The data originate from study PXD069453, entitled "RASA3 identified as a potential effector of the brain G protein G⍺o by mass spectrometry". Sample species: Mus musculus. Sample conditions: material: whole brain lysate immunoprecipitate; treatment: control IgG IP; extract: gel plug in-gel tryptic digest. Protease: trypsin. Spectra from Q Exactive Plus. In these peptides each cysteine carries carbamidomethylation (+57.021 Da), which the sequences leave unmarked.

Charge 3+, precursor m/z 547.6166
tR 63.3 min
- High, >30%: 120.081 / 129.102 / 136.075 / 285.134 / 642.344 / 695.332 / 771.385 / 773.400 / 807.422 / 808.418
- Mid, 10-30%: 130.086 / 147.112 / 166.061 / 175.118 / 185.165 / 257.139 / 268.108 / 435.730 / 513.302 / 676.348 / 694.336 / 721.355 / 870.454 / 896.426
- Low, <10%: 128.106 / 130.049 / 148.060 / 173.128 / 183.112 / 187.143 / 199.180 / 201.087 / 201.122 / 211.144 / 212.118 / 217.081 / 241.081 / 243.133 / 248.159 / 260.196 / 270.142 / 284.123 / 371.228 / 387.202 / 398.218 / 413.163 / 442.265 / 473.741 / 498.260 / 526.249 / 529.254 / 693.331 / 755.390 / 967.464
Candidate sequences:
  KLEAAEEPPGEELTK, 0.99
Modifications: none | Molecular formula: C71H117N17O27 | Monoisotopic mass: 1639.8305 Da | Precursor error: -1.5 ppm | Share of listed intensity explained: 42% | Bonds covered: 9 of 14 | Protein match: Cryptochrome-2 (Cry2, Q9R194) | Residues: 561-575 | Measured neutral mass: 1639.828 Da | Stretches of unproven order: K1-E3, G10-L13
Peak identities: 129.102 [y(1)-H2O]; 130.086 [y(1)-NH3]; 147.112 [y(1)]; 248.159 [y(2)]; 284.123 [internal PGE]; 371.228 [b(3)]; 387.202 [y(7)++]; 413.163 [internal PGEE]; 435.730 [y(8)++]; 442.265 [b(4)]; 513.302 [b(5)]; 526.249 [internal PGEEL]; 642.344 [b(6)]; 676.348 [y(6)]; 755.390 [y(7)-H2O]; 771.385 [b(7)]; 773.400 [y(7)]; 870.454 [y(8)]